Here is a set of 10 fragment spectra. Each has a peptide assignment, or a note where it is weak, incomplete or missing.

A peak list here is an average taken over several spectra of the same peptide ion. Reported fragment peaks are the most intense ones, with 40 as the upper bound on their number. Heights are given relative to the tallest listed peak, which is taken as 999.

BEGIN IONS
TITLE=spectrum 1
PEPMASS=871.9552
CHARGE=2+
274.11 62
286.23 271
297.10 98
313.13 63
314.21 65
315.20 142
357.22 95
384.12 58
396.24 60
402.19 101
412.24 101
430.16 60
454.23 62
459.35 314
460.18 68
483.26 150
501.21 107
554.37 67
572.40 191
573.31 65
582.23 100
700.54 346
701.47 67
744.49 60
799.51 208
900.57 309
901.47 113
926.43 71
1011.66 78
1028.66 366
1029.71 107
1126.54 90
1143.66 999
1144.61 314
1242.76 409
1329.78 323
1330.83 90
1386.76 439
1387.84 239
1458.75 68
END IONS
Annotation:
274.11	y2+
402.19	y3+
459.35	y4+
572.40	y5+
700.54	y6+
799.51	y7+
900.57	y8+
1028.66	y9+
1143.66	y10+
1242.76	y11+
1329.78	y12+
1386.76	y13+
286.23	b3+
357.22	b4+
501.21	b6+
554.37	y5-H2O+
1011.66	y9-NH3+
1126.54	y10-NH3+
396.24	b5-H2O+
483.26	b6-H2O+
582.23	b7-H2O+
926.43	b10-H2O+
460.18	y4+ 13C
573.31	y5+ 13C
701.47	y6+ 13C
901.47	y8+ 13C
1029.71	y9+ 13C
1144.61	y10+ 13C
1330.83	y12+ 13C
1387.84	y13+ 13C
Leading candidate: AVDAGSVDQTVQLGQVR (0.99)

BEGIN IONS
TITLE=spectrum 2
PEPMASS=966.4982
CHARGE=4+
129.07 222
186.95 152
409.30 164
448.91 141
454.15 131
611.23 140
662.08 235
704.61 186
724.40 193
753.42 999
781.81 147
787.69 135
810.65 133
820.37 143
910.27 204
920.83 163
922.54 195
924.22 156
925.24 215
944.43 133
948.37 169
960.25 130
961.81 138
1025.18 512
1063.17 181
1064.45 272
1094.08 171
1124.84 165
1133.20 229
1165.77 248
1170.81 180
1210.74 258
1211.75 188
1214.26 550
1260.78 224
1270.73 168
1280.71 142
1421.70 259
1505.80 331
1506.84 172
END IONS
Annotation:
611.23	y5+
724.40	y6+
922.54	y8+
1165.77	y11+
1280.71	y12+
1505.80	y14+
753.42	y14++
925.24	y17++
1025.18	y19++
1214.26	y22++
1270.73	y23++
448.91	b9++
1421.70	b27++
948.37	b27+++
1170.81	b22-H2O++
1506.84	y14+ 13C
Leading candidate: ATLKPEGQAALDQLYSQLSN(deam)LDPKDGSVVVLGYTDR (0.90)

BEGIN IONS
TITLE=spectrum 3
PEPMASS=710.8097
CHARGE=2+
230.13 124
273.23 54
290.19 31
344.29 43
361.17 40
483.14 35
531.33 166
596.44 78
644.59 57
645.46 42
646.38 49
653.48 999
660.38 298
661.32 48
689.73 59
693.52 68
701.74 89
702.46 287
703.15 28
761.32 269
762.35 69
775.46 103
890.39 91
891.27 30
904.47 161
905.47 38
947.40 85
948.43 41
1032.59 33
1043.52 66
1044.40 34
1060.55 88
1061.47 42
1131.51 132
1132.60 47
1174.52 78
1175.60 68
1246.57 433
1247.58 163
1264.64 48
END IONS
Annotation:
290.19	y2+
531.33	y5+
660.38	y6+
775.46	y7+
904.47	y8+
1060.55	y9+
596.44	y10++
653.48	y11++
230.13	b2+
646.38	b5+
761.32	b6+
890.39	b7+
947.40	b8+
1131.51	b10+
1246.57	b11+
273.23	y2-NH3+
1174.52	y10-NH3+
701.74	parent-H2O++
661.32	y6+ 13C
762.35	b6+ 13C
891.27	b7+ 13C
905.47	y8+ 13C
948.43	b8+ 13C
1061.47	y9+ 13C
1132.60	b10+ 13C
1175.60	y10-NH3+ 13C
1247.58	b11+ 13C
Leading candidate: DNMREDEGLADR (0.99)

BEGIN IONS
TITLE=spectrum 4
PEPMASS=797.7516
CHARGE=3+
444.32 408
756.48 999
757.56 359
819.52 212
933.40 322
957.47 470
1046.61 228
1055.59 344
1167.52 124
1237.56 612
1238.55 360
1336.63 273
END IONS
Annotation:
444.32	y4+
756.48	y8+
1055.59	y11+
1237.56	b11+
1336.63	b12+
757.56	y8+ 13C
1238.55	b11+ 13C
Leading candidate: KDDITSDDIYAVVEAGALAGVLR (0.60)

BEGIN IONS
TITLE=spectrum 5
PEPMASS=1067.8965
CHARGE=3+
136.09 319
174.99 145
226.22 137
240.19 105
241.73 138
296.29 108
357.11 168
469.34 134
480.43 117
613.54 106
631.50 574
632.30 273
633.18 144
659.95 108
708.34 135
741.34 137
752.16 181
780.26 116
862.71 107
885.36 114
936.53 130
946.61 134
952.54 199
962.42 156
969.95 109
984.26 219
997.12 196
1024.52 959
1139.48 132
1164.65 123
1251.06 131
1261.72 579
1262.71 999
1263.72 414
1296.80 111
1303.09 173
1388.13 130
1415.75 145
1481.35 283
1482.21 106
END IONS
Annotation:
174.99	y1+
952.54	y8+
1164.65	y10+
1261.72	y11+
631.50	y11++
1303.09	y24++
1388.13	y26++
357.11	b3+
1415.75	b14+
708.34	b14++
1024.52	y29-H2O+++ or y29-NH3+++
Leading candidate: IQDAGLSQISVTN(deam)SAINNLPPDVDLVITHR (0.40) or IQDAGLSQISVTNSAIN(deam)NLPPDVDLVITHR (0.25) or IQDAGLSQISVTNSAINN(deam)LPPDVDLVITHR (0.25)
The site of the modification is ambiguous.

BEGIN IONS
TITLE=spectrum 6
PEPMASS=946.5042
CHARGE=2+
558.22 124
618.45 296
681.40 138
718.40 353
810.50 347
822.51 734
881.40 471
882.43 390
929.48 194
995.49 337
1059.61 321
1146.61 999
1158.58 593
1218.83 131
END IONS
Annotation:
618.45	y6+
1059.61	y10+
1146.61	y11+
822.51	y16++
929.48	y9-NH3+
558.22	b5-H2O+
718.40	a7+
Leading candidate: FTPETVASLQAEVGTLTK (0.60)

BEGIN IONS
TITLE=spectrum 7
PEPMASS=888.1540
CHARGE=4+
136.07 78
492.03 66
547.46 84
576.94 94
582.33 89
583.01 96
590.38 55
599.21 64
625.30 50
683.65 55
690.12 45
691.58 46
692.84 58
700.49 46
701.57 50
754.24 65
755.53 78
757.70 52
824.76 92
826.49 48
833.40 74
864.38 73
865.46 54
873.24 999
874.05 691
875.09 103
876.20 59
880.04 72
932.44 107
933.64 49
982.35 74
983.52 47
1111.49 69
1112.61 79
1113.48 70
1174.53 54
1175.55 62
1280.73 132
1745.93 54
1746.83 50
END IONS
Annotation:
833.40	y6+
932.44	y7+
1174.53	y9+
824.76	y13++
1745.93	y14+
873.24	y14++
625.30	b5+
754.24	b6+
982.35	b8+
492.03	b8++
599.21	b10++
136.07	imm Y
933.64	y7+ 13C
1746.83	y14+ 13C
Leading candidate: LFNHLENNQSQSN(deam)GGYPPYN(deam)VELVDENHYR (0.25) or LFNHLENN(deam)QSQSN(deam)GGYPPYNVELVDENHYR (0.15) or LFNHLENN(deam)QSQSNGGYPPYN(deam)VELVDENHYR (0.15) or LFNHLEN(deam)NQSQSN(deam)GGYPPYNVELVDENHYR (0.05)
The site of the modification is ambiguous.

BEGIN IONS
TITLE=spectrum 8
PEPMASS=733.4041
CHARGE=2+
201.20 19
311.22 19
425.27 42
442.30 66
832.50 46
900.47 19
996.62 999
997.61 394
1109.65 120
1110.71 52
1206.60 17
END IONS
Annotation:
996.62	y10+
1109.65	y11+
1206.60	b13+
442.30	a5+
997.61	y10+ 13C
1110.71	y11+ 13C
Leading candidate: GAEVIPVHSGSATLK (0.60)

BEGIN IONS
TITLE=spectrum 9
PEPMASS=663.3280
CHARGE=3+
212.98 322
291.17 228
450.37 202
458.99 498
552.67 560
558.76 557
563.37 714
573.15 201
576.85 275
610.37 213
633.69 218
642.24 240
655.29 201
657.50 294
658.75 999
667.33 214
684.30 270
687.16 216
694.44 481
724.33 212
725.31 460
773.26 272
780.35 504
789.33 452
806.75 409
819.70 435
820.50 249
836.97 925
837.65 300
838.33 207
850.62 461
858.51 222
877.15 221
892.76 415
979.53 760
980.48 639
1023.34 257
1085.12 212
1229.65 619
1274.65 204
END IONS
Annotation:
563.37	y4+
694.44	y5+
850.62	y7+
979.53	y8+
1229.65	y10+
724.33	y12++
836.97	y14++
558.76	y14+++
657.50	parent-H2O+++
Leading candidate: ADEPQAFHIEGVMFQIR (0.90)

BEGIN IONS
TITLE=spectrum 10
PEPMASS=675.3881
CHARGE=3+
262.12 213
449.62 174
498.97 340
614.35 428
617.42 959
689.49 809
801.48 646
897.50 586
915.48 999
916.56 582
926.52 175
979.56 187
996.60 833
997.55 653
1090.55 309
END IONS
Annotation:
262.12	y2+
617.42	y5+
801.48	y7+
915.48	y8+
897.50	b8+
449.62	b8++
996.60	b9+
498.97	b9++
979.56	b9-NH3+
916.56	y8+ 13C
997.55	b9+ 13C
Leading candidate: AVLVKQEEVINIANIQSR (0.90)

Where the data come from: The sample was sourced from Escherichia coli. The fragmentation method was HCD. Fragments were measured at unit resolution, so match them within 0.5 m/z.